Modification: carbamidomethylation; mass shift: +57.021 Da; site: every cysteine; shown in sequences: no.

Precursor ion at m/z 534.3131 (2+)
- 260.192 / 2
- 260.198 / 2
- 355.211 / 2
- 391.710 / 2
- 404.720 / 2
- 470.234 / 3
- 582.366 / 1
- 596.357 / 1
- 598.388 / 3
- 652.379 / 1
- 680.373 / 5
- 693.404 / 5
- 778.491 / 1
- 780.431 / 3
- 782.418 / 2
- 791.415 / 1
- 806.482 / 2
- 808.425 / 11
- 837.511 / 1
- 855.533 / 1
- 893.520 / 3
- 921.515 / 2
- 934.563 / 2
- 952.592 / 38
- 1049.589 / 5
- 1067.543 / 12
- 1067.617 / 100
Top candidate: DPTRPLQIK - near certain, 99%
Chemical formula: C47H82N14O14; Theoretical neutral mass: 1066.6135 Da; Precursor error: -1.7 ppm; Backbone bonds with an ion: 6 of 8; Source protein: Lipolytic protein G-D-S-L family (Amuc_0455, B2UNI1); Position in protein: 301-309; Taxon: Akkermansia muciniphila; Measured neutral mass: 1066.612 Da; Stretches of unproven order: T3-R4, P5-L6
Annotation:
260.198 y2
598.388 y5
855.533 y7
952.592 y8
470.234 b4
680.373 b6
808.425 b7
404.720 b7++
921.515 b8
791.415 b7-NH3
652.379 a6
780.431 a7
893.520 a8
1067.617 precursor
355.211 internal PTR
693.404 internal PTRPLQ

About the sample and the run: organism=Akkermansia muciniphila ATCC BAA-835. The sample: strain: ATCC BAA-835; treatment: monoculture; medium: BHI base medium; material: cell pellet; time: 24 h. Proteins were subjected to digestion with trypsin. Spectrometer: timsTOF Pro.